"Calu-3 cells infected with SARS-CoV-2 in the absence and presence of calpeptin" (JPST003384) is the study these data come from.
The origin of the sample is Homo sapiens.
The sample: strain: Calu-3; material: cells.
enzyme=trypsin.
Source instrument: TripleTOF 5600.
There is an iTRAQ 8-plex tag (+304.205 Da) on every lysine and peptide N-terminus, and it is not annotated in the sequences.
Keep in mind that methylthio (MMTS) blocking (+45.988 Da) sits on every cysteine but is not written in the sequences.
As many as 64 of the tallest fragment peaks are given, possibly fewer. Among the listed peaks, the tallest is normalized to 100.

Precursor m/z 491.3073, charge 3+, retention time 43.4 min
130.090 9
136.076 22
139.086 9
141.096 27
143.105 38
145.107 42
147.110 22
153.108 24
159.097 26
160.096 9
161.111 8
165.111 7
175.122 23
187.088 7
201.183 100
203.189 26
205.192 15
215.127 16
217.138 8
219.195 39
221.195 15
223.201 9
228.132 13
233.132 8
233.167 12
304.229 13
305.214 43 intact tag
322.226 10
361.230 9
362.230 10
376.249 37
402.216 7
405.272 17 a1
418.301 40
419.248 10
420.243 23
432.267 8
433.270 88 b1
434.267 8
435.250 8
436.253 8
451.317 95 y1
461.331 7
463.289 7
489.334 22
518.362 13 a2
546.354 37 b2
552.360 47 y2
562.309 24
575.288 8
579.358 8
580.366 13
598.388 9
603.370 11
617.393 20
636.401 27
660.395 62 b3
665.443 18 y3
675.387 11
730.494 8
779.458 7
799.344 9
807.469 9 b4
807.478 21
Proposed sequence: QLNFLTK
Confidence in the match: 0.99
Mods: only the fixed ones
Formula: C54[13C]14H114N16[15N]2O17
Precursor mass error: -1.3 ppm
Share of listed intensity explained: 31%
Bonds covered: 6 of 6
Protein match: Scaffold protein ILK (ILK, Q13418)
Location: 192-198
Observed mass: 1470.900 Da
Order not fixed by the main ion series: none